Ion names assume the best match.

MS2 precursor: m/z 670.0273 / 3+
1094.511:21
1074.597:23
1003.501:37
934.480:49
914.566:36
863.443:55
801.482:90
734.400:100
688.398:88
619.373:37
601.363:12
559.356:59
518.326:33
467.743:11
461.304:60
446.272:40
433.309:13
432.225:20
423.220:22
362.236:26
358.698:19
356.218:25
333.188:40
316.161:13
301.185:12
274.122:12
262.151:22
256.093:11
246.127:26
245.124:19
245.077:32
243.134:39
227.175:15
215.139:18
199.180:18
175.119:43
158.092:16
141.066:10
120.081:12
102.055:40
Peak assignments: 102.06 E immonium, 158.09 y1-NH3, 175.12 y1, 199.18 internal LI-CO, 215.14 internal IE-CO, 227.18 internal LI, 243.13 internal IE, 245.08 internal DE, 245.12 y2-NH3, 246.13 internal C(+57.02)L-CO, 262.15 y2, 274.12 internal C(+57.02)L, 316.16 y3-NH3, 333.19 y3, 356.22 internal LIE, 362.24 b1, 433.31 a2, 446.27 y4, 461.30 b2, 518.33 b3, 559.36 y5, 601.36 b4-H2O, 619.37 b4, 688.40 y6, 734.40 b5, 801.48 y7, 863.44 b6, 914.57 y8, 934.48 b7, 1074.60 y9, 1094.51 b8
Match: (+304.21)-GVGTDEAC(+57.02)LIEILASR
Confidence: 0.99
Modifications: a TMTpro tag on the N-terminus and carbamidomethylation on C8 | Cleavages seen: 15 of 15 | Protein: Annexin A11 (ANXA11, P50995) | Taxon: Homo sapiens

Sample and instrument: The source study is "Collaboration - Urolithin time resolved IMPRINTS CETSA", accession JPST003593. This one is from Homo sapiens. Time-resolved IMPRINTS-CETSA was used to profile changes in protein thermal stability and abundance in HEK293 cells treated with urolithin. Cells from three biological replicates treated with DMSO or urolithin for 30 min, 2 h, 6 h and 12 h were heated and multiplexed with TMT16 labels, and each multiplex was fractionated before LC-MS. The sample was digested using trypsin. Instrument and fragmentation method: Q Exactive, HCD.